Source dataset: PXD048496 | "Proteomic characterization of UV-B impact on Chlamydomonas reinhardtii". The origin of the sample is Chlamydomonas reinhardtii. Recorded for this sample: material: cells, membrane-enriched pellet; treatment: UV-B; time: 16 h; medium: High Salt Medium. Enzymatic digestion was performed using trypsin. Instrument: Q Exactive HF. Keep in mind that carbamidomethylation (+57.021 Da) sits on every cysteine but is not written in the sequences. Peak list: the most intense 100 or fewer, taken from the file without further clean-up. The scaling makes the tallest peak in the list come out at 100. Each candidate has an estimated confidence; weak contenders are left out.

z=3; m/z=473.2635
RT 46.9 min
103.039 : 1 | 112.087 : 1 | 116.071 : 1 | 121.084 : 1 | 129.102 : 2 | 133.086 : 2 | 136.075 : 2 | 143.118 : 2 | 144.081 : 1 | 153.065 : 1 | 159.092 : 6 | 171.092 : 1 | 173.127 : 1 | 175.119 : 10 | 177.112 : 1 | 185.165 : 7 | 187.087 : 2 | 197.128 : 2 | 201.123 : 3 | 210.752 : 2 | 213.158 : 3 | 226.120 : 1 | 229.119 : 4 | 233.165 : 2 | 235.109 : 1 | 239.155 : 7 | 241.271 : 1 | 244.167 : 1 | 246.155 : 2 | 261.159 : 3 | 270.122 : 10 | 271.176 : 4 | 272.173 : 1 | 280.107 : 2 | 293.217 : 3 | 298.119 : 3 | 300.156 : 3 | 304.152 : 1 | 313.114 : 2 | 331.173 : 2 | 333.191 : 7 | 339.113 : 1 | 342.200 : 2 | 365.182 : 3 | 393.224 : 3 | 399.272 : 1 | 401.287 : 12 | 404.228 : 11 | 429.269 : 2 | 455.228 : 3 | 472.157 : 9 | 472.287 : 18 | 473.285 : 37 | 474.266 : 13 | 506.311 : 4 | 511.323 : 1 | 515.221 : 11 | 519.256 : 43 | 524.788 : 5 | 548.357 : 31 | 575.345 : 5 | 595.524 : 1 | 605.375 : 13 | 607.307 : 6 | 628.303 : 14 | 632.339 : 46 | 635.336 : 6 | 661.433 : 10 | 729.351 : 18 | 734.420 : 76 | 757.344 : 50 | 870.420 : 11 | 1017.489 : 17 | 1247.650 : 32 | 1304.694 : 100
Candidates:
1. IGERGDELFLIR - 99%
Modified residues: none
Molecular formula: C63H104N18O19
Error: -2.7 ppm
Intensity explained: 44%
Bonds covered: 8 of 11
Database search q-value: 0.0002
Source protein: cGMP-dependent protein kinase (CPKG1, Q695H0)
Residues: 332-343
Observed mass: 1416.769 Da
Stretches of unproven order: R4-D6
Fragment assignments: 1304.694 y11+; 757.344 b7+; 1247.650 y10+; 548.357 y4+; 729.351 a7+; 1017.489 b9+; 628.303 b6+; 401.287 y3+; 870.420 b8+; 661.433 y5+; 175.119 y1+; 271.176 y2-NH3+; 300.156 b3+; 261.159 int LF; 143.118 a2+; 233.165 int LF-CO; 112.087 Imm-R-NH3